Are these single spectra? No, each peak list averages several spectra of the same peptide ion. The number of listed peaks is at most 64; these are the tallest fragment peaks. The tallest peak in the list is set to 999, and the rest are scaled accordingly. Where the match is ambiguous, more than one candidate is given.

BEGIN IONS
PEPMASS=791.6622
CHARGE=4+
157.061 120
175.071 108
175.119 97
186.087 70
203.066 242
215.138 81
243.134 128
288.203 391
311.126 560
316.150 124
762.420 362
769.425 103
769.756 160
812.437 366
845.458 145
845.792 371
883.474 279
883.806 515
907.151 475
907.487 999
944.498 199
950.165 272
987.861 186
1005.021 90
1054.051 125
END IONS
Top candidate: SDLEANVEALIQEIDFLRRLYEEEIR
Reliability: 0.90
Share of listed intensity explained: 85% | Bond coverage: 11 of 25
Peak annotations:
y1 175.119
y2 288.203
y11++ 762.420
y15++ 1005.021
y18+++ 769.425
y19+++ 812.437
y20+++ 845.458
y21+++ 883.474
y22+++ 907.151
y23+++ 950.165
y24+++ 987.861
b2 203.066
b3 316.150
a2 175.071
internal AN 186.087
internal LE-CO 215.138
internal LE 243.134
y18+++ iso1 769.756
y20+++ iso1 845.792
y21+++ iso1 883.806
y22+++ iso1 907.487

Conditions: Taxon: Homo sapiens. Dissociation method: HCD.